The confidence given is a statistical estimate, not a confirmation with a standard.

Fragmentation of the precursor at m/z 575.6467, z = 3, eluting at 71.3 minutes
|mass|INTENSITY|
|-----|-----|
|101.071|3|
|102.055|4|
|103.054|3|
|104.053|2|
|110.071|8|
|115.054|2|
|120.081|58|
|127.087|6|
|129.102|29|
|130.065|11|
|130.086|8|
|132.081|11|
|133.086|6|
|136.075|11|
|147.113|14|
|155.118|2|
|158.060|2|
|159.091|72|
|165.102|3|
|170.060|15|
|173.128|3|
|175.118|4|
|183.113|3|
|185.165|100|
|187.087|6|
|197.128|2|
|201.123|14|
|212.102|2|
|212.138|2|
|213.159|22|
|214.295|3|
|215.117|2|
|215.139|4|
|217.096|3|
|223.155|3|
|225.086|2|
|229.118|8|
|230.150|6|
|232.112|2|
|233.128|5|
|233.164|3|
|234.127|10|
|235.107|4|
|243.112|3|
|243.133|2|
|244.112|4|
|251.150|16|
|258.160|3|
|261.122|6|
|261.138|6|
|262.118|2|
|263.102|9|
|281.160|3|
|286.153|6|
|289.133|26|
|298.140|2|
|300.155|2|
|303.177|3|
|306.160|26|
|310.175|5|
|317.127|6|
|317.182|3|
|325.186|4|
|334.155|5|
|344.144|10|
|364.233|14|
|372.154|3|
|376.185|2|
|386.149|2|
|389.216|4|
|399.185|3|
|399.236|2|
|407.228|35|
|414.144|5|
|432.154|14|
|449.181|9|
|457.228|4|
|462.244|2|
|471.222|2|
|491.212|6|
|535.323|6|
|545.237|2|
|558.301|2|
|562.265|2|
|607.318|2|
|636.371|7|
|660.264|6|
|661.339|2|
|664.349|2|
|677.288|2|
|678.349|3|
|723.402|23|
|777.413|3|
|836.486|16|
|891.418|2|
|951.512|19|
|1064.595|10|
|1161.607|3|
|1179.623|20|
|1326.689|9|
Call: LVWFDLDLSTKPYK [99%]
PTMs: none
Elemental formula: C84H125N17O22
Intensity explained: 69%
Backbone bonds with an ion: 12 of 13
Protein's organism: Mus musculus
Precursor neutral mass: 1723.918 Da
Stretches of unproven order: L1-V2
Marked peaks:
mz,ion
147.113,y1
310.175,y2
407.228,y3
535.323,y4
636.371,y5
723.402,y6
836.486,y7
951.512,y8
1064.595,y9
1179.623,y10
1326.689,y11
213.159,b2
399.236,b3
661.339,b5
129.102,y1-H2O
130.086,y1-NH3
389.216,y3-H2O
1161.607,y10-H2O
185.165,a2
173.128,int. LS-CO
183.113,int. LS-H2O
201.123,int. LS
212.138,int. TK-H2O
229.118,int. DL
230.150,int. TK
233.128,int. PY-CO
235.107,int. FD-CO
258.160,int. VW-CO
261.122,int. PY
263.102,int. FD
286.153,int. VW
306.160,int. WF-CO
317.182,int. STK
334.155,int. WF
344.144,int. DLD
376.185,int. FDL
449.181,int. WFD
457.228,int. DLDL
491.212,int. FDLD
562.265,int. WFDL
120.081,Imm-F
136.075,Imm-Y
159.091,Imm-W

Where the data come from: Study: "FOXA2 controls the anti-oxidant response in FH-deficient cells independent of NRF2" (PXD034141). The sample was taken from Mus musculus. Experimental condition: strain: Fh1-/- clone 1 cell line; material: cells; genotype: Fh1 knockout; time: 48 hours culture; extract: RIME immunoprecipitation, on-bead tryptic digest. Peptides were produced with trypsin as the protease. Instrument used: Q Exactive HF. Fragmentation used: HCD.